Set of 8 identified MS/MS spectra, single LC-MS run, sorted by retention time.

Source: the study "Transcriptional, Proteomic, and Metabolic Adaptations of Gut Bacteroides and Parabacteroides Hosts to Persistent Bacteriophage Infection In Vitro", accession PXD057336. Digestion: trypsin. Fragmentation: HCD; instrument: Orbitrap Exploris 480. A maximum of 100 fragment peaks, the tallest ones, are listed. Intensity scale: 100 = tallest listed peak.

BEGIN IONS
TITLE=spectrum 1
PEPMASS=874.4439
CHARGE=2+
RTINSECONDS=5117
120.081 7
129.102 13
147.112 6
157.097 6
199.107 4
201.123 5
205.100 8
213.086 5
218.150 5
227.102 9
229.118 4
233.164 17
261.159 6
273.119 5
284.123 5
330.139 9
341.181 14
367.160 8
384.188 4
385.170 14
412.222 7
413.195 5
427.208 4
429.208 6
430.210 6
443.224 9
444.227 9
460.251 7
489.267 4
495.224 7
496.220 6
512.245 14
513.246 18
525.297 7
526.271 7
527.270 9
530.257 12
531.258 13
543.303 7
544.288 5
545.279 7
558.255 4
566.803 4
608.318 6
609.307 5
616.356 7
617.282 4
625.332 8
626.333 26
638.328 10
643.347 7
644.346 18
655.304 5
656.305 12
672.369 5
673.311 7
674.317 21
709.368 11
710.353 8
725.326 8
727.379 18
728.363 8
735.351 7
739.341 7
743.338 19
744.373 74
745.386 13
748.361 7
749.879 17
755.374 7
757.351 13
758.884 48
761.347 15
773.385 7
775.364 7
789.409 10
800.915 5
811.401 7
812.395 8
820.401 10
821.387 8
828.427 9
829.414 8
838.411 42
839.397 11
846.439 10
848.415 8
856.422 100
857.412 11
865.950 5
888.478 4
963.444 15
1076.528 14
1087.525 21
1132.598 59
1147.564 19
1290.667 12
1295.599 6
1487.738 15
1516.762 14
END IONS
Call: FLPDKAIDLMDEAAAK
ID confidence: strong, 90%
Competing matches: none
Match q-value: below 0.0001
Assignments: imm(F) 120.081 | y1-H2O 129.102 | y1 147.112 | y2-NH3 201.123 | y2 218.150 | a2 233.164 | b2 261.159 | internal PDK 341.181 | y5 489.267 | y10-NH3^2 530.257 | y12^2 638.328 | b6 672.369 | y14^2 744.373 | y15^2 800.915 | y8 848.415 | y9 963.444 | y10 1076.528 | y11 1147.564 | y14 1487.738
Probable second peptide in the scan: TMPEGTPFVTLDGVER [z=2] - y4 460.251 | y7 789.409 | y8 888.478 | y10 1132.598 | y12 1290.667 | y14 1516.762

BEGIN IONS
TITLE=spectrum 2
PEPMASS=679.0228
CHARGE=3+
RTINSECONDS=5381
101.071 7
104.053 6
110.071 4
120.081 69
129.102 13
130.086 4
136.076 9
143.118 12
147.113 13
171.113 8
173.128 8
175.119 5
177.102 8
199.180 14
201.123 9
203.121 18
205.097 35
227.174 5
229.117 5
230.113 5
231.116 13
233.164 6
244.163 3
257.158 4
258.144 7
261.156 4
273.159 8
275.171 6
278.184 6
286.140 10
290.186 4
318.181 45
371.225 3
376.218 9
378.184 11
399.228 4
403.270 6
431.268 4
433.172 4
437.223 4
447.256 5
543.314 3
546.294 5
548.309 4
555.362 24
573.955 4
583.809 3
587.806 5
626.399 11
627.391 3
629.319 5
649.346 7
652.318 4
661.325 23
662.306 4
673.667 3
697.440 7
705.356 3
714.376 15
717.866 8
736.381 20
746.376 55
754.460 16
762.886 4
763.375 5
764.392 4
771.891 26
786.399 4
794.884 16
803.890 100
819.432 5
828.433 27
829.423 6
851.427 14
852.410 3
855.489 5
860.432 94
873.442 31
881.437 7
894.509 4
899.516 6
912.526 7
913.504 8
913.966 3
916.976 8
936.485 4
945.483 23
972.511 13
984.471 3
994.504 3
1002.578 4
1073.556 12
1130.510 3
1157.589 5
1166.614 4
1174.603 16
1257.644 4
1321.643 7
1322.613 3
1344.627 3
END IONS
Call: MVFITAGMGGGTGTGAAPVIAR
ID confidence: strong, 90%
Competing matches: none
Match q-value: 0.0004
Assignments: imm(M) 104.053 | imm(F) 120.081 | y1 175.119 | a2 203.121 | internal TAG 230.113 | b2 231.116 | y5^2 278.184 | b3 378.184 | y5 555.362 | y6 626.399 | y15-H2O^2 649.346 | y7 697.440 | y8 754.460 | y18-NH3^2 764.392 | y10-H2O 894.509 | y10 912.526 | y14-H2O 1166.614
Probable second peptide in the scan: FGILDGLM(+15.99)TTVHSTTATQK [z=3] - y1 147.113 | b2 205.097 | y2 275.171 | b3 318.181 | y3 376.218 | b4 431.268 | y4 447.256 | b5 546.294 | y7 736.381 | y8 873.442 | y9 972.511 | y10 1073.556 | y11 1174.603 | y12 1321.643

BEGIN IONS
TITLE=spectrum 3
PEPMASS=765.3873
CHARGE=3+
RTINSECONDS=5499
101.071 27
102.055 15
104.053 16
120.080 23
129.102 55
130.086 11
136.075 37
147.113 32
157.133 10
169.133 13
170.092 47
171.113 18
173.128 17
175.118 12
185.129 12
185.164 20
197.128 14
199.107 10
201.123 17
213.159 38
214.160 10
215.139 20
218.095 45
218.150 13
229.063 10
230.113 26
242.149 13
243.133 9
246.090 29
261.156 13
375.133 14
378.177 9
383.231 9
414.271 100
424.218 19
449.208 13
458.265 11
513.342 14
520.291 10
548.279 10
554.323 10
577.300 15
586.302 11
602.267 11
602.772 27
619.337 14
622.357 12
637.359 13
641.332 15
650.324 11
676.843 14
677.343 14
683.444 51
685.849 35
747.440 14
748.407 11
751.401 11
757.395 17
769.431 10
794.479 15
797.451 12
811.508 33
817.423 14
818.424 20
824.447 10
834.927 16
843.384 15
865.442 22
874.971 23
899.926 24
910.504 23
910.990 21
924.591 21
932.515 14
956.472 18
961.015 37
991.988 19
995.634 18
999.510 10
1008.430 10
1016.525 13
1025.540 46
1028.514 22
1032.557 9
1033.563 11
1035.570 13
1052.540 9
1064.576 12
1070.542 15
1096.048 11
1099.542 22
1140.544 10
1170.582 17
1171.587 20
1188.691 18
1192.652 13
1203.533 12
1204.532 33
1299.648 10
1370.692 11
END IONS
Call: TPIALLEEDGETEKTFPFTR
ID confidence: strong, 90%
Competing matches: none
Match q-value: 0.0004
Assignments: imm(E) 102.055 | imm(F) 120.080 | a2 171.113 | y1 175.118 | b2 199.107 | b4 383.231 | y4 520.291 | y5-NH3 650.324 | y14^2 843.384 | y15^2 899.926 | y16^2 956.472 | y17^2 991.988 | y8 1025.540
Probable second peptide in the scan: EIESRPVTSATQALQGLVPGLK [z=3] - y1 147.113 | b2 243.133 | y4 414.271 | y5 513.342 | y7 683.444 | y8 811.508 | y9 924.591 | b9 999.510 | b10 1070.542 | b11 1171.587 | b12 1299.648 | b13 1370.692

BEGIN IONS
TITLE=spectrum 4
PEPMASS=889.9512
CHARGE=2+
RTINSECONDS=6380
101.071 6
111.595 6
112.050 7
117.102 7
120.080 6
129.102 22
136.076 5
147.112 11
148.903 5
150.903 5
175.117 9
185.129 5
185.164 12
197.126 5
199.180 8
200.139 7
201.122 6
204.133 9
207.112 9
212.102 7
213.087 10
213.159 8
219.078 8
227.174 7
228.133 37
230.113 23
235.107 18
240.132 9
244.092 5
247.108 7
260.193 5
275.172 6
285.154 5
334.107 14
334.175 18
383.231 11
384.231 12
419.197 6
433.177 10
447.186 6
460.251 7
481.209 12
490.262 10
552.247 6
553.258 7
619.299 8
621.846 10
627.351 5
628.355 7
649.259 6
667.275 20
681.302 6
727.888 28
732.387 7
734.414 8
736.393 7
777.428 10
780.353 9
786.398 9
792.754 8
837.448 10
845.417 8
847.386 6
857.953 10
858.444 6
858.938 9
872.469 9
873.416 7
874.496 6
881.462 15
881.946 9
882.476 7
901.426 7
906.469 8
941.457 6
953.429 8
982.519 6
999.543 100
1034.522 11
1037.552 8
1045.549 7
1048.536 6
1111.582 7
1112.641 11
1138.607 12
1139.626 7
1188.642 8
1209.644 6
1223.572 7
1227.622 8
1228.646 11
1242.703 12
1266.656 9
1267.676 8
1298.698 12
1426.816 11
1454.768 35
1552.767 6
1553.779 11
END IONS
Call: SFVM(+15.99)ADIPGIIEGASAGK
ID confidence: very strong, 99%
Competing matches: none
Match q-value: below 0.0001
Assignments: imm(F) 120.080 | y1-H2O 129.102 | y1 147.112 | y2 204.133 | a2 207.112 | internal ASA-H2O 212.102 | internal ASA 230.113 | b2 235.107 | y3 275.172 | internal M(+15.99)AD 334.107 | b3 334.175 | internal VM(+15.99)AD 433.177 | b4 481.209 | y6 490.262 | b5 552.247 | y7 619.299 | b6-H2O 649.259 | b6 667.275 | y8 732.387 | b7 780.353 | prec-CH4SO^2 857.953 | y11-NH3 982.519 | y11 999.543 | y12 1112.641 | y13-H2O 1209.644 | y14 1298.698

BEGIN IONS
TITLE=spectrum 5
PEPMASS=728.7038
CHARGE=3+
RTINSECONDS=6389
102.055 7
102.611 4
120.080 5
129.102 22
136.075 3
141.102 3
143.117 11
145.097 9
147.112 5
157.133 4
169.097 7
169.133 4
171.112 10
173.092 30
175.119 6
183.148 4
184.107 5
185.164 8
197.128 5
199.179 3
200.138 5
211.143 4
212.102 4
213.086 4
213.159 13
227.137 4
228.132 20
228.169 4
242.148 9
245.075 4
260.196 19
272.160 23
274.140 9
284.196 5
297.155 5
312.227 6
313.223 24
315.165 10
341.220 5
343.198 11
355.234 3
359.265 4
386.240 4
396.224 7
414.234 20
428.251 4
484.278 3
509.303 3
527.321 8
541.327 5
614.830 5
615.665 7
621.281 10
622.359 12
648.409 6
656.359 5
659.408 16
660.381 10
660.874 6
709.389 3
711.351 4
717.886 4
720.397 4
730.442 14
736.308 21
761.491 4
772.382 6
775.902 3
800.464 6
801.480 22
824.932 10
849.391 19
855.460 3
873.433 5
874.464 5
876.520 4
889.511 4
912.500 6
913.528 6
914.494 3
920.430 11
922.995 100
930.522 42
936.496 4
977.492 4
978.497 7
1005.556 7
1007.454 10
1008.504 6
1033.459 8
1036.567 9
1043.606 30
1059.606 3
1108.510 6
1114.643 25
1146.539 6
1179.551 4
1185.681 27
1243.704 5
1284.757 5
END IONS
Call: NPPILILDEATSALDTESER
ID confidence: strong, 90%
Competing matches: none
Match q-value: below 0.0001
Assignments: imm(E) 102.055 | y1 175.119 | a2 184.107 | b2 212.102 | y5 621.281 | b6 648.409 | y6 736.308 | b7 761.491 | y7 849.391 | y16-NH3^2 873.433 | b8 876.520 | y8 920.430 | y18-NH3^2 978.497 | b9 1005.556 | y9 1007.454 | y10 1108.510 | y11 1179.551
Probable second peptide in the scan: TAVAAIEAAGGSVVKL [z=2] - b2 173.092 | y2 260.196 | b3 272.160 | b4 343.198 | y3 359.265 | b5 414.234 | b6 527.321 | b7 656.359 | y7 659.408 | y8 730.442 | y9 801.480 | b10 855.460 | y10 930.522 | y11 1043.606 | y12 1114.643 | y13 1185.681 | y14 1284.757

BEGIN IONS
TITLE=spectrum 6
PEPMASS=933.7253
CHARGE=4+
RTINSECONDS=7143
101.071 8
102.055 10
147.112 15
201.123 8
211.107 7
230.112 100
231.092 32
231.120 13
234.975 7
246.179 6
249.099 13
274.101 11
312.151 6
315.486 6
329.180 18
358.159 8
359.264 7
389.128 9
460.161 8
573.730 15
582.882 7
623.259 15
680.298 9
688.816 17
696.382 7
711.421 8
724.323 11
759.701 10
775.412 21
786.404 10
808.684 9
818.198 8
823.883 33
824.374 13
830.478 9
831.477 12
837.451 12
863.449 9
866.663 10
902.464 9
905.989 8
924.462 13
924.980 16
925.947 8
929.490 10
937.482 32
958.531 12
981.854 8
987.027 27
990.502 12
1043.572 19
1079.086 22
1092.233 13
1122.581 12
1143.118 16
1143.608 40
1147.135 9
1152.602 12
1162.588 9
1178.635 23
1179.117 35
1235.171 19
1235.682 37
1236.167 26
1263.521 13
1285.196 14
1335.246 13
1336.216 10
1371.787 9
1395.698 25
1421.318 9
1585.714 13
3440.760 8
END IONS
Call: TGDDAGDGTTTATVLAQAIVAEGLKNVTAGASPM(+15.99)DIKR
ID confidence: strong, 90%
Competing matches: none
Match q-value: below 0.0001
Assignments: imm(Q) 101.071 | imm(E) 102.055 | internal TAG 230.112 | b3 274.101 | internal VTAG 329.180 | b4 389.128 | b5 460.161 | y6 775.412 | y16^2 837.451 | y18^2 937.482 | y19^2 987.027 | y9 990.502 | y20^2 1043.572 | y21^2 1079.086 | y22^2 1143.118 | y11 1162.588 | y23^2 1178.635 | b25^2 1179.117 | y24^2 1235.171 | y24^2 M+1 1235.682 | b14 1263.521 | y26^2 1335.246 | y35-H2O 3440.760

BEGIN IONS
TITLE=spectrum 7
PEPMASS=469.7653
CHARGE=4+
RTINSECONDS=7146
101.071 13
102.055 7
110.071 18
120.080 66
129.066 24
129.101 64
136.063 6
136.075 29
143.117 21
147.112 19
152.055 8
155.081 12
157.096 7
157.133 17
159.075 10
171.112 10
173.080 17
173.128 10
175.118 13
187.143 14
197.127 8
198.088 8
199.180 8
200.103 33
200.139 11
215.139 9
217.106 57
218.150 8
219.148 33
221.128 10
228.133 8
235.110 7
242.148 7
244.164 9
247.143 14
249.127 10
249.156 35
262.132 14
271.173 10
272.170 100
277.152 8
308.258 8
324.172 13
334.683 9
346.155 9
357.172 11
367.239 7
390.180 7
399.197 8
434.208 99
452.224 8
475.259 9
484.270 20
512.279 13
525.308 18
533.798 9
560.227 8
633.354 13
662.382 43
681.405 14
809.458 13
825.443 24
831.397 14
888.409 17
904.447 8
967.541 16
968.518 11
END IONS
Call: GAAIGAAVGAAVGTGAGVAIGHK
ID confidence: strong, 90%
Competing matches: none
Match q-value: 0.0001
Assignments: a2 101.071 | imm(H) 110.071 | b2 129.066 | y1-H2O 129.101 | y1 147.112 | b3 200.103 | internal AVG 228.133 | internal AIG 242.148 | y3-NH3 324.172 | y11-H2O^2 475.259 | y11^2 484.270 | b7 512.279 | y5 525.308 | y12^2 533.798 | y15^2 633.354 | y7 681.405 | y9 809.458 | y11 967.541

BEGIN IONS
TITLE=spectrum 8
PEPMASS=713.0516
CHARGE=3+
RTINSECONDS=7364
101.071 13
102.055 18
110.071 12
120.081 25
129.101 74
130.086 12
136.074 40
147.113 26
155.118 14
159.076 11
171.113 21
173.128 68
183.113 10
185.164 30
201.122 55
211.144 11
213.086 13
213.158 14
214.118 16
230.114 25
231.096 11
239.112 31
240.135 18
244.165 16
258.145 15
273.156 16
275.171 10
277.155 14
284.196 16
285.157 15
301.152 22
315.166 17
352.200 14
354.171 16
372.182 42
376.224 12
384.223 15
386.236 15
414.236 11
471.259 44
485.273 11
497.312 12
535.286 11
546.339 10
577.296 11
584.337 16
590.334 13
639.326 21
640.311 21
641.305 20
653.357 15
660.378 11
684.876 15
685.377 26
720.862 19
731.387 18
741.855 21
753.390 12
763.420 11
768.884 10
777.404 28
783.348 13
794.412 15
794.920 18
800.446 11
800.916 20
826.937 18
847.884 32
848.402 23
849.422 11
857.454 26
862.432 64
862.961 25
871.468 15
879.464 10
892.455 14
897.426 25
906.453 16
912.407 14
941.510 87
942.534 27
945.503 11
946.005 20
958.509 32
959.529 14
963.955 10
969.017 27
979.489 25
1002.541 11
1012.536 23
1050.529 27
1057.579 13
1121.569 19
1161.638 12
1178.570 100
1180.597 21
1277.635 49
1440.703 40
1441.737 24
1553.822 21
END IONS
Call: LSGGVAVLYVGAASEVEMKEK
ID confidence: strong, 90%
Competing matches: none
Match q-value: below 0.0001
Assignments: imm(E) 102.055 | y1-H2O 129.101 | y1-NH3 130.086 | imm(Y) 136.074 | y1 147.113 | a2 173.128 | b2-H2O 183.113 | b2 201.122 | internal GGV 214.118 | internal AAS 230.114 | b3-H2O 240.135 | b3 258.145 | internal AVL 284.196 | internal GGVA 285.157 | internal SGGV 301.152 | b4 315.166 | internal VLY 376.224 | y3-H2O 386.236 | b5 414.236 | b6 485.273 | y4 535.286 | b7 584.337 | y12^2 639.326 | y13^2 720.862 | y14-NH3^2 768.884 | y14^2 777.404 | y15^2 826.937 | y7 892.455 | y19^2 969.017 | y8 979.489 | y20^2 1012.536 | y9 1050.529 | y10 1121.569 | y11 1178.570 | y12 1277.635 | y13 1440.703